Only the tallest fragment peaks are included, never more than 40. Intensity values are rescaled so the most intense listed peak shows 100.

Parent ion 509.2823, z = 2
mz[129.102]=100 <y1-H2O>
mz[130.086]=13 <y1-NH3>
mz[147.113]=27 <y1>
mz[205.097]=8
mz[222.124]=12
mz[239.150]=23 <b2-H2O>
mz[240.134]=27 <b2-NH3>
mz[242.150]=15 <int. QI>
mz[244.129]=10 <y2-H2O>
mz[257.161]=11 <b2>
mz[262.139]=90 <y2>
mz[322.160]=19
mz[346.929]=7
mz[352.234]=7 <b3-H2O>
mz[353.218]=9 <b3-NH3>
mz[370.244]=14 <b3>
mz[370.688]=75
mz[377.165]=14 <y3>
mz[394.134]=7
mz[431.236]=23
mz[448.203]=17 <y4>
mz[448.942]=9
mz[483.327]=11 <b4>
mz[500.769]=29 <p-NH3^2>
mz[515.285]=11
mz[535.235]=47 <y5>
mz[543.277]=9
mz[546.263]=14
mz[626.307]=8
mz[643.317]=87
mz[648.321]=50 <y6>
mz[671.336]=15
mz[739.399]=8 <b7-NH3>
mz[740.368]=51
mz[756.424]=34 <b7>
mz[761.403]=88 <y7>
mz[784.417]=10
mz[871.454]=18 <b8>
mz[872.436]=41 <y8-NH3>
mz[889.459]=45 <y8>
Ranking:
* KQILSADDK, probability 0.99
Mods: none | Elemental formula: C43H76N12O16 | Calculated mass: 1016.5502 Da | Precursor mass error: -0.2 ppm | Matched intensity: 67% | Cleavages seen: 8 of 8 | Protein's organism: Homo sapiens | Observed mass: 1016.550 Da | Order not fixed by the main ion series: none

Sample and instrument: Organism of origin: Homo sapiens. Fragmentation type: HCD.